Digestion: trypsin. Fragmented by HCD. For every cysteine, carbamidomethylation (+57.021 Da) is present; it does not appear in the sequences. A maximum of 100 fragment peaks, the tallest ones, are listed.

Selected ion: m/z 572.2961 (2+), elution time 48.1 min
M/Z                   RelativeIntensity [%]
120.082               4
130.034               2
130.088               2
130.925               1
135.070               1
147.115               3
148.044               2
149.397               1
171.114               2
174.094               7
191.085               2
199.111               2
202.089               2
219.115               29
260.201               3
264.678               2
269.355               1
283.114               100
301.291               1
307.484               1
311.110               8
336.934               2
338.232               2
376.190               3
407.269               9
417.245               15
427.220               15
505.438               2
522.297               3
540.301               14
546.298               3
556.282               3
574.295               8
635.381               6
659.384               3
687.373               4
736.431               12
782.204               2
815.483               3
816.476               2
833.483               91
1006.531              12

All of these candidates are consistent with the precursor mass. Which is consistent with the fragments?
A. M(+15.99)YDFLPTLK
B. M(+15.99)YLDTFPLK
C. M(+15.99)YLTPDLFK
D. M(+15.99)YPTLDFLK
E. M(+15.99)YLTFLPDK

D = M(+15.99)YPTLDFLK. Series b and y, matched ions: 5 for A, 5 for B, 6 for C, 9 for D and 4 for E.

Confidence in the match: 0.99
Fragment assignments:
mz,ion
120.082,immonium F
130.088,y(1)-NH3
147.115,y(1)
171.114,internal PT-CO
199.111,internal PT
260.201,y(2)
283.114,a(2)
311.110,b(2)
376.190,internal LDF
407.269,y(3)
417.245,y(7)++
427.220,internal PTLD
522.297,y(4)
540.301,precursor-CH4SO++
574.295,internal PTLDF
635.381,y(5)
687.373,internal PTLDFL
736.431,y(6)
815.483,y(7)-H2O
833.483,y(7)